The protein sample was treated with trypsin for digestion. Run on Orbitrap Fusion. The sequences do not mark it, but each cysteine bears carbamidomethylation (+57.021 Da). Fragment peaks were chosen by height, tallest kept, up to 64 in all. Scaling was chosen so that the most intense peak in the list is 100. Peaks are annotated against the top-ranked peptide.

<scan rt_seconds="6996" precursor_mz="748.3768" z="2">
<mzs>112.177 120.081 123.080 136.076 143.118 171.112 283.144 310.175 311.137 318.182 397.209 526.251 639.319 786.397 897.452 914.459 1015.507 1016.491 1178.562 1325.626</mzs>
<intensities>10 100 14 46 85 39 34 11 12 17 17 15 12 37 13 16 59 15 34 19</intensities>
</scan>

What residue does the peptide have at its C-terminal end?
Lysine, written K.

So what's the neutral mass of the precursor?
Take the m/z, subtract 1.00728, multiply what remains by 2, and you get 1494.739 Da.

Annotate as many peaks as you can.
310.175: y2
397.209: y3
526.251: y4
786.397: y6
914.459: y7
1015.507: y8
1178.562: y9
1325.626: y10
171.112: b2
318.182: b3
897.452: y7-NH3
143.118: a2
283.144: int(FY-CO)
311.137: int(FY)
120.081: imm(F)
136.076: imm(Y)

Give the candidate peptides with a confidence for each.
AVFYTQFLESYK (0.99)

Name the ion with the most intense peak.
Assignment for m/z 120.081: imm(F), i.e. the immonium ion of phenylalanine.